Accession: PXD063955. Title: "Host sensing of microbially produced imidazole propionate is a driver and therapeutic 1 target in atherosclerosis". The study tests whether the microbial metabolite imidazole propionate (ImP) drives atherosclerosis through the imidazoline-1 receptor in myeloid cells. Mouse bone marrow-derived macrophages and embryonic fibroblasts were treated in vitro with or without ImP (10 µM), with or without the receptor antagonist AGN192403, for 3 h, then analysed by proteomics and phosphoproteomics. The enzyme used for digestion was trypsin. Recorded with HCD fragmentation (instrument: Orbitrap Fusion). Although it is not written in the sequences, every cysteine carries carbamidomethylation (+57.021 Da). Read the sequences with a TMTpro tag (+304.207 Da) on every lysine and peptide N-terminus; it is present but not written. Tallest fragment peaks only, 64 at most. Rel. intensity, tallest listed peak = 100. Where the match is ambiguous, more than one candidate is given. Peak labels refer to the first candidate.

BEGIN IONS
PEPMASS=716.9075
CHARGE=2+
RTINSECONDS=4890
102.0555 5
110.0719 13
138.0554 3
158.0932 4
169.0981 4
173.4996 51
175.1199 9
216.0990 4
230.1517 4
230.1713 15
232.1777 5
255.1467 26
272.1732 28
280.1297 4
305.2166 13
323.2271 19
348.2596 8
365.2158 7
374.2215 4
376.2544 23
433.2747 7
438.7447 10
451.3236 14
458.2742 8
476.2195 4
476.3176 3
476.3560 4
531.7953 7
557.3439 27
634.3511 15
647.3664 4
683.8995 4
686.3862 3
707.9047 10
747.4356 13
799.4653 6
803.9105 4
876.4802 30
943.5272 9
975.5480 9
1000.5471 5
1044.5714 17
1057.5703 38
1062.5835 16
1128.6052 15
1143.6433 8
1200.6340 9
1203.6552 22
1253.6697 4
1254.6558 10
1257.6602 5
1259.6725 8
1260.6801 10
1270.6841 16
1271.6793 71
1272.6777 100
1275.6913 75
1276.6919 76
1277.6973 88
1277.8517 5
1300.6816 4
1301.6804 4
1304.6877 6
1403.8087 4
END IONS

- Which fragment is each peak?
  y(11) = 1057.57, b(7) = 876.48, y(2) = 272.17, y(5) = 557.34, y(2)-NH3 = 255.15, b(1) = 376.25, b(9)-H2O = 1044.57, b(9) = 1062.58, b(5) = 634.35, tag ion = 305.22, b(6) = 747.44, precursor-H2O++ = 707.90, b(8) = 975.55, y(1) = 175.12, y(9) = 943.53, b(10)-H2O = 1143.64, a(1) = 348.26, y(4) = 458.27, b(2) = 433.27, y(7) = 799.47, y(10) = 1000.55, imm E = 102.06, y(1)-NH3 = 158.09, y(6) = 686.39

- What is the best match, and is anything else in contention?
  AGGGSIEVSVPR
Estimated probability: 0.99

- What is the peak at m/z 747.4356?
  The ion observed at m/z 747.4356 is b(6). It represents the first 6 residues (AGGGSI), charge 1+.

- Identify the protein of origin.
  Far upstream element (FUSE) binding protein 3 (Fubp3, Q3TIX6), residues 251 to 262.

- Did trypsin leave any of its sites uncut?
  None were missed.